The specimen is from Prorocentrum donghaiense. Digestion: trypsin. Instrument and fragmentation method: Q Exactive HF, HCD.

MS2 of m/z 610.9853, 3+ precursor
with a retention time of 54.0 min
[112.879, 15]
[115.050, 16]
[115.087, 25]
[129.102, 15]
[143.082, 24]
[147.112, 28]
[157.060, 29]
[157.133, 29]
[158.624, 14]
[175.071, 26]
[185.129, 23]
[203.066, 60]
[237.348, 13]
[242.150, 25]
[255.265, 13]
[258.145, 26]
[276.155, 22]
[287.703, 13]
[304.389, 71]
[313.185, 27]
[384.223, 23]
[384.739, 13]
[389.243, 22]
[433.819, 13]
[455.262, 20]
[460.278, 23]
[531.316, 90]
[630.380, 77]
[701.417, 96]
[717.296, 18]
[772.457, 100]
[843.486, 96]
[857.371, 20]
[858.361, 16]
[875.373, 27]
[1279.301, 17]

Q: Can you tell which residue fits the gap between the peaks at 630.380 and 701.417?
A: The gap equals 71.037 and corresponds to alanine (A), which has a residue mass of 71.037.

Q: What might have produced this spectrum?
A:
- SDADTNISAIAAAVAAIEK (99%)

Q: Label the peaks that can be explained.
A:
y1: 147.112
y2: 276.155
y3: 389.243
y4: 460.278
y5: 531.316
y6: 630.380
y7: 701.417
y8: 772.457
y9: 843.486
b2: 203.066
b7: 717.296
b9: 875.373
y1-H2O: 129.102
y2-H2O: 258.145
b9-H2O: 857.371
a2: 175.071
internal AA-CO: 115.087
internal AA: 143.082
internal AI-CO: 157.133
internal AI: 185.129
internal AAV: 242.150
internal AAAV: 313.185

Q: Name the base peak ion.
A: The ion y8 accounts for m/z 772.457: the last 8 residues (AAVAAIEK), charge 1+.